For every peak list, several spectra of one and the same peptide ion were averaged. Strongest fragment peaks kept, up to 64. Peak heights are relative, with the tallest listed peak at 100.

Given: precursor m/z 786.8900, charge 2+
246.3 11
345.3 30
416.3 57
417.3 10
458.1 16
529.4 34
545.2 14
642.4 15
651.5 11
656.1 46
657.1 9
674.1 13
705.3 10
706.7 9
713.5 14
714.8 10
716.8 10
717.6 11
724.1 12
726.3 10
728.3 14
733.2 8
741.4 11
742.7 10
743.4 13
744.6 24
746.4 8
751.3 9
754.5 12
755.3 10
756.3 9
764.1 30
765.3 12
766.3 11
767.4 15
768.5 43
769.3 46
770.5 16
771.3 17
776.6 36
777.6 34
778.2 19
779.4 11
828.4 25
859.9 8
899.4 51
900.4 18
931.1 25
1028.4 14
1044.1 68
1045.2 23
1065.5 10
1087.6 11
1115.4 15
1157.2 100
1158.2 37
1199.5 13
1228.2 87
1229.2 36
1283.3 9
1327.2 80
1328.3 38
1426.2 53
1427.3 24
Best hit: C(pyrocam)QWSEADALLAVVK
Probability: 99%
Lower-ranked matches: none
Modified residues: cyclised carbamidomethylation on C1
Calculated monoisotopic mass: 1571.7654 Da
Intensity explained: 56%
Species: Rattus norvegicus
Order not fixed by the main ion series: C1-Q2, V13-K14
Annotated peaks:
246.3 11 unknown
345.3 30 unknown
416.3 57 y4
417.3 10 y4 M+1
458.1 16 b3
529.4 34 y5
545.2 14 b4
642.4 15 y6 or y12-H2O++
651.5 11 y12++
656.1 46 b5-H2O
657.1 9 unknown
674.1 13 b5
705.3 10 unknown
706.7 9 unknown
713.5 14 y7
714.8 10 unknown
716.8 10 unknown
717.6 11 unknown
724.1 12 unknown
726.3 10 unknown
728.3 14 unknown
733.2 8 unknown
741.4 11 unknown
742.7 10 unknown
743.4 13 unknown
744.6 24 unknown
746.4 8 unknown
751.3 9 unknown
754.5 12 unknown
755.3 10 unknown
756.3 9 unknown
764.1 30 unknown
765.3 12 unknown
766.3 11 unknown
767.4 15 unknown
768.5 43 unknown
769.3 46 unknown
770.5 16 unknown
771.3 17 unknown
776.6 36 unknown
777.6 34 unknown
778.2 19 unknown
779.4 11 unknown
828.4 25 y8
859.9 8 b7
899.4 51 y9
900.4 18 y9 M+1
931.1 25 b8
1028.4 14 y10
1044.1 68 b9
1045.2 23 b9 M+1
1065.5 10 unknown
1087.6 11 unknown
1115.4 15 y11
1157.2 100 b10
1158.2 37 b10 M+1
1199.5 13 unknown
1228.2 87 b11
1229.2 36 b11 M+1
1283.3 9 unknown
1327.2 80 b12
1328.3 38 b12 M+1
1426.2 53 unknown
1427.3 24 unknown

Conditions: Sample species: Rattus norvegicus. Peptide fragmentation: CID. Fragment tolerance: 0.5 m/z.